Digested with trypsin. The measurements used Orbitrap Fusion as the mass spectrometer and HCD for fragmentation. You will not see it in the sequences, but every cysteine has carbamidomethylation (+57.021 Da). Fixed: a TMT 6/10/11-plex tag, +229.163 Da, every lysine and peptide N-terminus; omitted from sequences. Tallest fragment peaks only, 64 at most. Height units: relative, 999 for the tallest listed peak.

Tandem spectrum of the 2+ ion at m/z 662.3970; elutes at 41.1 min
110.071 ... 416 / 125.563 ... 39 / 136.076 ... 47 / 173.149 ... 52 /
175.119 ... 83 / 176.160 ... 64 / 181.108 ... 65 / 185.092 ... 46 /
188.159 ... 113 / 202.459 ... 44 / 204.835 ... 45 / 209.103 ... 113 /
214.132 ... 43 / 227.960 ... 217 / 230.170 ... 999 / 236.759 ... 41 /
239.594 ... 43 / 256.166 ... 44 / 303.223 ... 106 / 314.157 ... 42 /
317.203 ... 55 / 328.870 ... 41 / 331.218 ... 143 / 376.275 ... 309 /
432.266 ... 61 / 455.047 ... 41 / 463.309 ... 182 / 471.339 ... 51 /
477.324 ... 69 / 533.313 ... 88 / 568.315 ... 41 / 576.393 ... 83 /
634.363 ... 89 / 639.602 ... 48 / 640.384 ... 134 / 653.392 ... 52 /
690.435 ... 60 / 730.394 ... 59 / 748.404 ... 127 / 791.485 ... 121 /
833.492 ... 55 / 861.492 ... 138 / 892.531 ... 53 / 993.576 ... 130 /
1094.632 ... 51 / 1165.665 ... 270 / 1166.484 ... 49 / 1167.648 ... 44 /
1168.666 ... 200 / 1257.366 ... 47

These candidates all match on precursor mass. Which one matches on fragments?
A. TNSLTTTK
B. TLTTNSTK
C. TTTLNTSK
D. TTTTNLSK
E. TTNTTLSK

Candidate D. In terms of matched b and y ions, the counts are 4 for A, 4 for B, 9 for C, 13 for D and 9 for E.

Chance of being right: 99%
Marked peaks:
230.170	cleaved tag
303.223	a1
331.218	b1
376.275	y1
432.266	b2
463.309	y2
533.313	b3
576.393	y3
634.363	b4
653.392	parent-H2O 2+
690.435	y4
730.394	b5-H2O
748.404	b5
791.485	y5
833.492	a6
861.492	b6
892.531	y6
993.576	y7